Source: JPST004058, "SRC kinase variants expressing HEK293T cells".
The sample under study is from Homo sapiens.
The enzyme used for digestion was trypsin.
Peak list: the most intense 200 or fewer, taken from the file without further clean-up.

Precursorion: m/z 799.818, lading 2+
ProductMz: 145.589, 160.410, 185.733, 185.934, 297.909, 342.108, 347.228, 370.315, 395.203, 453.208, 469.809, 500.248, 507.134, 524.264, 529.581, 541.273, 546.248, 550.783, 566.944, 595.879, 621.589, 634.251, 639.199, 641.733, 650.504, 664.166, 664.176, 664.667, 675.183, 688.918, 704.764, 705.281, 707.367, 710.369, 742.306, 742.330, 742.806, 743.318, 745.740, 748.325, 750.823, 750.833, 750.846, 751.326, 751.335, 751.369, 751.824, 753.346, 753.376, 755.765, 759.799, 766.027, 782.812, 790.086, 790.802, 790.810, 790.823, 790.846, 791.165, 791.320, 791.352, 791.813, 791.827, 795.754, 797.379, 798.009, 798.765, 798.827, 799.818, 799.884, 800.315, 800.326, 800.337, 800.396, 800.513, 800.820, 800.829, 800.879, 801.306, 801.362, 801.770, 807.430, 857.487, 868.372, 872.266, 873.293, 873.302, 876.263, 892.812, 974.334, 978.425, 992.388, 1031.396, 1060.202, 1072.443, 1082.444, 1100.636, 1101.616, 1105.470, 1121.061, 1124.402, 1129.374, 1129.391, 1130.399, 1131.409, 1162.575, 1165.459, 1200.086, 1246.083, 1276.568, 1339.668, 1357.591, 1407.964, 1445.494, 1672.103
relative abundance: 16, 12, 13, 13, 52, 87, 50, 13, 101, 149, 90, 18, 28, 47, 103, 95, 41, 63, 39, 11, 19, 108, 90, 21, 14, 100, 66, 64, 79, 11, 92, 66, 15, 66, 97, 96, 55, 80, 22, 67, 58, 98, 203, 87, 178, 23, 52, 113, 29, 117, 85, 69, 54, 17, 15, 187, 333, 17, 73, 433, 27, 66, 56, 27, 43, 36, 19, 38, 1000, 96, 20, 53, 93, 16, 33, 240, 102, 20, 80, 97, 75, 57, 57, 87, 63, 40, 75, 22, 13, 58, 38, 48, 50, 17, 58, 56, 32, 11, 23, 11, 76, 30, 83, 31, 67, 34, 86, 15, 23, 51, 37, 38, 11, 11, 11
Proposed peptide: QNGGLAWS(ph)DDADGGR (prob. 0.90)
Monoisotopic mass: 1597.6158 Da | Share of listed intensity explained: 25% | Backbone bonds with an ion: 5 of 14 | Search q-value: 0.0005 | Measured neutral mass: 1597.621 Da | Order taken from the database: Q1-L5, A11-R15
Annotation: 705.281 -> y7 | 872.266 -> y8 | 1129.391 -> y10 | 541.273 -> b6 | 1124.402 -> b10 | 641.733 -> y12-NH3²⁺ | 453.208 -> b5-NH3 | 750.823 -> precursor-H3PO4²⁺ | 790.810 -> precursor-H2O²⁺ | 799.818 -> precursor²⁺ | 751.326 -> precursor-H3PO4²⁺ isotope | 751.824 -> precursor-H3PO4²⁺ 2nd isotope | 800.315 -> precursor²⁺ isotope | 800.326 -> precursor²⁺ isotope | 1130.399 -> y10 isotope